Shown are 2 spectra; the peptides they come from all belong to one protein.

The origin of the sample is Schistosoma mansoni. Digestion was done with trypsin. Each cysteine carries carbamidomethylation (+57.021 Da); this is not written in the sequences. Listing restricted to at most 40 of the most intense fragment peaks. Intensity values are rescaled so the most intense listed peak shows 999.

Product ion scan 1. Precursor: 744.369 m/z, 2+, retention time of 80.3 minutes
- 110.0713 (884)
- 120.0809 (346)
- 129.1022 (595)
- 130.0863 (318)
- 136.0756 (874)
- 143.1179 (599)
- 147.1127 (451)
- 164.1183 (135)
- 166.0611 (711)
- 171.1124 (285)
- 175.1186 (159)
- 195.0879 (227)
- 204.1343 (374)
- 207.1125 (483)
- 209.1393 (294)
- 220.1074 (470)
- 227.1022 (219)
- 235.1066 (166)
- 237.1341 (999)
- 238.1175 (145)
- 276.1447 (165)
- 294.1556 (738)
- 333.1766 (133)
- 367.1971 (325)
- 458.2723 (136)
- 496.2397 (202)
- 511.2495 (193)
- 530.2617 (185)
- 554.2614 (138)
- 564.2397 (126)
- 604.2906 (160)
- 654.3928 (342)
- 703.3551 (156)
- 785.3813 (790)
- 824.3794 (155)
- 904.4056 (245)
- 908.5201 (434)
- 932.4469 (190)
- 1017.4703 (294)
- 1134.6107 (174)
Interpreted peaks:
* 147.1127 = y(1)+
* 204.1343 = y(2)+
* 367.1971 = y(3)+
* 530.2617 = y(4)+
* 785.3813 = y(7)+
* 932.4469 = y(8)+
* 237.1341 = b(2)+
* 294.1556 = b(3)+
* 703.3551 = b(6)+
* 129.1022 = y(1)-H2O+
* 130.0863 = y(1)-NH3+
* 276.1447 = b(3)-H2O+
* 209.1393 = a(2)+
* 195.0879 = int. HG
* 110.0713 = immonium H
* 120.0809 = immonium F
* 136.0756 = immonium Y
Proposed peptides:
- VHGVYFPGTYYGK, near certain

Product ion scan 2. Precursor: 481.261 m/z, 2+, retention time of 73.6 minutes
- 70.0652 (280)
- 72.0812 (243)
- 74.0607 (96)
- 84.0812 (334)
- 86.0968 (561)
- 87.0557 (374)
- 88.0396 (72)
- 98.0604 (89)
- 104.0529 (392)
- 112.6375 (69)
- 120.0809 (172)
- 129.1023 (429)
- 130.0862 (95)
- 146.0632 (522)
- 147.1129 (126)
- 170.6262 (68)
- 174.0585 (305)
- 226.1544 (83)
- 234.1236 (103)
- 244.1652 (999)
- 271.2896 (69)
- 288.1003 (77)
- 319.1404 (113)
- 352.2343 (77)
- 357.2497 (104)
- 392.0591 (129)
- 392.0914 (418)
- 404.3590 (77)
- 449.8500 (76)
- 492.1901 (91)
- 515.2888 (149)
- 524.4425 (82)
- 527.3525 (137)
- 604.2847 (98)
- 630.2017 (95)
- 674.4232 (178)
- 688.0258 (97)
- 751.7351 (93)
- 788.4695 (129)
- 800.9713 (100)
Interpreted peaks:
* 147.1129 = y(1)+
* 244.1652 = y(2)+
* 357.2497 = y(3)+
* 527.3525 = y(5)+
* 674.4232 = y(6)+
* 788.4695 = y(7)+
* 174.0585 = b(1)+
* 288.1003 = b(2)+
* 492.1901 = b(4)+
* 129.1023 = y(1)-H2O+
* 130.0862 = y(1)-NH3+
* 226.1544 = y(2)-H2O+
* 146.0632 = a(1)+
* 319.1404 = int. NFG
* 70.0652 = immonium P
* 84.0812 = immonium K-NH3
* 86.0968 = immonium L/I
* 87.0557 = immonium N
* 104.0529 = immonium M
* 120.0809 = immonium F
Proposed peptides:
- (ac)-MNFGLLPK, near certain

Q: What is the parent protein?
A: ATP synthase f chain, mitochondrial-related (G4LVE7).

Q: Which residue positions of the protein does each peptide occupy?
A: MNFGLLPK (2-9), VHGVYFPGTYYGK (15-27).

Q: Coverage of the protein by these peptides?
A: The protein has 108 residues and they cover 21 of them (19%).